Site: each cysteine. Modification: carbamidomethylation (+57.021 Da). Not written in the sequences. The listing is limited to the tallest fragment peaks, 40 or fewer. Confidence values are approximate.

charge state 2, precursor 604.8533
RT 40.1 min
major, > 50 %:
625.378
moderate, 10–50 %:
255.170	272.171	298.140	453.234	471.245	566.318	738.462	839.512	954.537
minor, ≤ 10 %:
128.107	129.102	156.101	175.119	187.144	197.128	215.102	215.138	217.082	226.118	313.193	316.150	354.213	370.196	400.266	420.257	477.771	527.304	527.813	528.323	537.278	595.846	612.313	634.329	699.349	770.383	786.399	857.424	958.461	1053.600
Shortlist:
1. (ac)-LVDTLPQKPR: 0.99
Modifications: acetylation on the N-terminus
Chemical formula: C54H93N15O16
Theoretical neutral mass: 1207.6925 Da
Precursor error: -0.4 ppm
Bonds covered: 9 of 9
Source protein: Uteroglobin (SCGB1A1, P11684)
Protein positions: 65-74
Organism: Homo sapiens
Neutral mass: 1207.692 Da
Residues the ladder does not order: none
Marked peaks: a1 = 128.107; b1 = 156.101; y1 = 175.119; int(TL-CO) = 187.144; int(TL-H2O) = 197.128; int(VD) = 215.102; int(TL) = 215.138; int(DT) = 217.082; int(PQ) = 226.118; b2 = 255.170; y2 = 272.171; int(VDT-H2O) = 298.140; y5(2+) = 313.193; int(VDT) = 316.150; int(PQK) = 354.213; b3 = 370.196; y3 = 400.266; y7(2+) = 420.257; b4-H2O = 453.234; b4 = 471.245; y8(2+) = 477.771; y9(2+) = 527.304; y4 = 528.323; b5-H2O = 566.318; prec-H2O(2+) = 595.846; y5 = 625.378; y6 = 738.462; y7 = 839.512; y8 = 954.537; y9 = 1053.600

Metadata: organism=Homo sapiens. Protease used: trypsin. Precursors were fragmented using HCD.